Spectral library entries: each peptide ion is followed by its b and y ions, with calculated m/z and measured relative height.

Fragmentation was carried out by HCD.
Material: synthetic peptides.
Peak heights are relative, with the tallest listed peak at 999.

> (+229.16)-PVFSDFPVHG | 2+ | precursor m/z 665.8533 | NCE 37
```text
213.098 = 569 y2
312.167 = 20 y3
409.219 = 70 y4
426.291 = 140 b2
556.288 = 40 y5
573.360 = 110 b3
660.392 = 60 b4
775.419 = 999 b5
922.487 = 559 b6
1019.540 = 210 b7
1118.608 = 180 b8
```

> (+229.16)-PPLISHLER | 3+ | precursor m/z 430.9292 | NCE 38
```text
175.119 = 460 y1
277.656 = 340 y4^2
304.162 = 170 y2
321.172 = 140 y5^2
327.223 = 420 b1
377.714 = 10 y6^2
417.246 = 509 y3
424.276 = 70 b2
537.360 = 999 b3
554.305 = 280 y4
641.337 = 529 y5
650.444 = 140 b4
737.476 = 80 b5
754.421 = 120 y6
867.505 = 20 y7
964.557 = 50 y8
```

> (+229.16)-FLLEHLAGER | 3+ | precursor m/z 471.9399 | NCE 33
```text
175.119 = 180 y1
341.685 = 250 y6^2
361.183 = 150 y3
377.239 = 130 b1
432.220 = 949 y4
435.258 = 579 b5^2
490.323 = 330 b2
491.800 = 80 b6^2
527.318 = 20 b7^2
545.304 = 699 y5
603.407 = 340 b3
682.363 = 160 y6
732.449 = 999 b4
811.406 = 50 y7
869.508 = 70 b5
```

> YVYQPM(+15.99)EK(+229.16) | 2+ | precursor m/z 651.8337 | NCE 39
```text
263.139 = 859 b2
375.207 = 859 y4^2
376.276 = 440 y1
426.202 = 120 b3
505.318 = 360 y2
749.406 = 999 y4
877.465 = 20 y5
1040.528 = 40 y6
```

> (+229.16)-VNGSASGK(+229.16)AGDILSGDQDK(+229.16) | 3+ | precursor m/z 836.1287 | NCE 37
```text
329.239 = 402 b1
376.276 = 999 y1
443.282 = 134 b2
491.303 = 155 y2
500.303 = 82 b3
580.345 = 93 b8^2
587.335 = 155 b4
615.864 = 31 b9^2
619.361 = 319 y3
644.375 = 41 b10^2
658.372 = 144 b5
701.888 = 752 b11^2
734.388 = 41 y4
745.404 = 155 b6
758.430 = 103 b12^2
791.410 = 134 y5
802.426 = 82 b7
814.972 = 31 b13^2
858.488 = 41 b14^2
878.442 = 237 y6
944.512 = 124 b16^2
991.526 = 113 y7
1066.055 = 62 b18^2
1089.574 = 41 y18^2
1104.610 = 155 y8
1219.637 = 41 y9
1276.658 = 72 y10
1347.695 = 72 y11
1402.769 = 72 b11
```

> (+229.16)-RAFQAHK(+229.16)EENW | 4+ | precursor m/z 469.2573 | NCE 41
```text
193.639 = 130 b1^2
205.097 = 170 y1
302.692 = 130 b3^2
314.182 = 260 b6^3
366.721 = 999 b4^2
386.271 = 160 b1
402.240 = 949 b5^2
433.268 = 450 b7^3
470.769 = 450 b6^2
476.282 = 330 b8^3
519.296 = 240 b9^3
557.311 = 150 b10^3
604.377 = 300 b3
732.435 = 480 b4
803.473 = 450 b5
940.531 = 300 b6
```

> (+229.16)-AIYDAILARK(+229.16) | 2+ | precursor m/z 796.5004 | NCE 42
```text
301.207 = 999 b1
376.276 = 749 y1
414.291 = 380 b2
415.295 = 40 y5^2
450.813 = 180 y6^2
532.377 = 50 y2
577.355 = 90 b3
603.414 = 60 y3
608.866 = 10 b9^2
646.400 = 10 y9^2
692.382 = 490 b4
716.498 = 70 y4
763.419 = 260 b5
829.582 = 30 y5
876.503 = 160 b6
900.619 = 380 y6
989.587 = 60 b7
1015.646 = 60 y7
1060.624 = 40 b8
1178.709 = 110 y8
1216.725 = 20 b9
1291.794 = 70 y9
```

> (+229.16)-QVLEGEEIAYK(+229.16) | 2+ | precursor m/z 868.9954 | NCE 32
```text
358.229 = 999 b1
376.276 = 599 y1
457.297 = 759 b2
539.339 = 539 y2
570.381 = 500 b3
610.376 = 539 y3
699.424 = 539 b4
723.460 = 260 y4
756.445 = 130 b5
852.503 = 220 y5
885.488 = 280 b6
981.545 = 80 y6
1014.531 = 450 b7
1038.567 = 470 y7
1127.615 = 300 b8
1167.609 = 290 y8
1198.652 = 300 b9
1280.694 = 320 y9
1361.715 = 120 b10
1379.762 = 280 y10
```

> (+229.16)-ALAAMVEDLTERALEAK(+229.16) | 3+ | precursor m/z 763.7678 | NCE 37
```text
301.207 = 350 b1
376.276 = 160 y1
414.291 = 260 b2
447.313 = 300 y2
458.793 = 210 y6^2
485.328 = 250 b3
523.314 = 30 y7^2
556.366 = 250 b4
573.838 = 30 y8^2
576.355 = 190 y3
630.380 = 999 y9^2
687.406 = 290 b5
687.893 = 230 y10^2
689.440 = 160 y4
752.414 = 50 y11^2
760.477 = 220 y5
765.413 = 110 b12^2
786.474 = 170 b6
800.932 = 30 b13^2
801.949 = 80 y12^2
857.474 = 30 b14^2
867.469 = 130 y13^2
902.987 = 210 y14^2
915.517 = 130 b7
921.995 = 160 b15^2
938.506 = 300 y15^2
957.514 = 40 b16^2
995.048 = 260 y16^2
1030.544 = 589 b8
1143.628 = 50 b9
1146.668 = 10 y8
1244.676 = 20 b10
1259.752 = 20 y9
1373.718 = 20 b11
1503.822 = 20 y11
1602.890 = 20 y12
```

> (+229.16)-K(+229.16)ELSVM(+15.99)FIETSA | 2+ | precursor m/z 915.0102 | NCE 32
```text
177.087 = 90 y2
278.135 = 60 y3
407.177 = 20 y4
581.849 = 959 b6^2
587.428 = 70 b1
655.383 = 999 b7^2
711.925 = 490 b8^2
716.471 = 70 b2
776.446 = 619 b9^2
826.970 = 150 b10^2
829.555 = 60 b3
870.486 = 30 b11^2
916.587 = 110 b4
1015.655 = 110 b5
1162.691 = 70 b6
1309.759 = 50 b7
1422.843 = 20 b8
```

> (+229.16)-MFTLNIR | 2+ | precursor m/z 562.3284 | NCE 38
```text
175.119 = 999 y1
288.203 = 160 y2
361.211 = 430 b1
402.246 = 60 y3
508.279 = 280 b2
515.330 = 70 y4
609.327 = 639 b3
616.378 = 150 y5
722.411 = 440 b4
763.446 = 400 y6
836.454 = 749 b5
949.538 = 130 b6
```

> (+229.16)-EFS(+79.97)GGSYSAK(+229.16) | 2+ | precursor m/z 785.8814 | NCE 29
```text
359.213 = 999 b1
376.276 = 789 y1
447.313 = 330 y2
506.281 = 430 b2
534.345 = 490 y3
697.408 = 270 y4
784.440 = 130 y5
841.462 = 130 y6
898.483 = 839 y7
```

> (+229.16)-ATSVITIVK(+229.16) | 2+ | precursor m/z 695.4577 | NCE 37
```text
301.207 = 609 b1
376.276 = 999 y1
402.255 = 370 b2
475.344 = 649 y2
489.287 = 619 b3
588.355 = 739 b4
588.428 = 200 y3
689.476 = 699 y4
701.440 = 639 b5
901.628 = 110 y6
915.571 = 230 b7
988.660 = 130 y7
1014.640 = 190 b8
1089.708 = 160 y8
```

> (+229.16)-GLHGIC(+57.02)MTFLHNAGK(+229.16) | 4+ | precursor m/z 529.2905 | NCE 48
```text
269.171 = 699 b3^2
287.192 = 410 b1
297.682 = 719 b4^2
354.224 = 200 b5^2
376.276 = 120 y1
378.222 = 40 y5^2
400.276 = 999 b2
433.297 = 370 y2
434.239 = 490 b6^2
499.759 = 30 b7^2
504.334 = 350 y3
537.335 = 220 b3
550.283 = 20 b8^2
594.356 = 400 b4
618.377 = 340 y4
707.440 = 190 b5
755.436 = 90 y5
867.471 = 30 b6
868.520 = 20 y6
```